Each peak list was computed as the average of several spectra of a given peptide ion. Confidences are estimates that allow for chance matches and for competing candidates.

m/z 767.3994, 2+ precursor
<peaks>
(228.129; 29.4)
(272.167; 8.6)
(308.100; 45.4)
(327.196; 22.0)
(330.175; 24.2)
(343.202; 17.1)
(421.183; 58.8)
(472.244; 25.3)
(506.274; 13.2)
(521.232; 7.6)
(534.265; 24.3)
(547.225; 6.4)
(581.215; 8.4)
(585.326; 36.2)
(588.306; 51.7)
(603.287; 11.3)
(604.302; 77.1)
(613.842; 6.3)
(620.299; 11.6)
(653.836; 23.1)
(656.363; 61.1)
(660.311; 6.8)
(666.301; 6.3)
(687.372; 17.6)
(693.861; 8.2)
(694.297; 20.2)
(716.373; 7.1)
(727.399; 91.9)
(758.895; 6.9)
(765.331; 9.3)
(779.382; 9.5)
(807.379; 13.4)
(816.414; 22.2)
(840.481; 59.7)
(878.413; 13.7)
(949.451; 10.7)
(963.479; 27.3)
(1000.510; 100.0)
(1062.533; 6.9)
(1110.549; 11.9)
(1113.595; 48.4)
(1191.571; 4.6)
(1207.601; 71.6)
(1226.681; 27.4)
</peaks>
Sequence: FC[+57.0215]LLC[+57.0215]LAALEAPR (prob. 99%)
Modified residues: carbamidomethylation on C2 and carbamidomethylation on C5
Molecular formula: C68H112N18O18S2
Calculated monoisotopic mass: 1532.7843 Da
Bonds covered: 11 of 12
Peak labels:
272.167 → y(2)+
343.202 → y(3)+
472.244 → y(4)+
585.326 → y(5)+
656.363 → y(6)+
727.399 → y(7)+
840.481 → y(8)+
1000.510 → y(9)+
1113.595 → y(10)+
1226.681 → y(11)+
613.842 → y(11)++
693.861 → y(12)++
308.100 → b(2)+
421.183 → b(3)+
534.265 → b(4)+
694.297 → b(5)+
807.379 → b(6)+
878.413 → b(7)+
949.451 → b(8)+
1062.533 → b(9)+
1191.571 → b(10)+
506.274 → a(4)+
666.301 → a(5)+
779.382 → a(6)+
547.225 → int(C[+57.0215]LLC[+57.0215])

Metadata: Sample from Zea mays. How were the ions fragmented? By CID.